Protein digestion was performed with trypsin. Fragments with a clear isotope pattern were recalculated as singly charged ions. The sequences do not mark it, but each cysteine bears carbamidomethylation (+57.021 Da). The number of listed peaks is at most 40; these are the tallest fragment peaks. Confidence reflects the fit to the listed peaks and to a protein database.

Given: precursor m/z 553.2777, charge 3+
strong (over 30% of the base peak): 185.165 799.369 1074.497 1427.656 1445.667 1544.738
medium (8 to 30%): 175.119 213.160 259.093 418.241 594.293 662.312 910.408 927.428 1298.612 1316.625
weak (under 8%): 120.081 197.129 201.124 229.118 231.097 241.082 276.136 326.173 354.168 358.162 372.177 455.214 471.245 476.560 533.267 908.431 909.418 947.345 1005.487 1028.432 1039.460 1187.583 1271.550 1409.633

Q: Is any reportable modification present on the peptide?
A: None to report.

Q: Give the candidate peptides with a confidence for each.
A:
#1 LVEEIFQHEDKDR: 99%

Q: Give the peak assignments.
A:
- 120.081: imm. F
- 175.119: y1
- 185.165: a2
- 201.124: internal VE-CO
- 213.160: b2
- 229.118: internal VE
- 231.097: internal EE-CO
- 241.082: internal EE-H2O
- 259.093: internal EE
- 276.136: internal FQ
- 354.168: internal EEI-H2O
- 358.162: internal VEE
- 372.177: internal EEI
- 418.241: y3
- 455.214: y7-H2O++
- 471.245: b4
- 533.267: y4
- 594.293: y9++
- 662.312: y5
- 799.369: y6
- 909.418: y7-H2O
- 910.408: y7-NH3
- 927.428: y7
- 1074.497: y8
- 1187.583: y9
- 1298.612: y10-H2O
- 1316.625: y10
- 1427.656: y11-H2O
- 1445.667: y11
- 1544.738: y12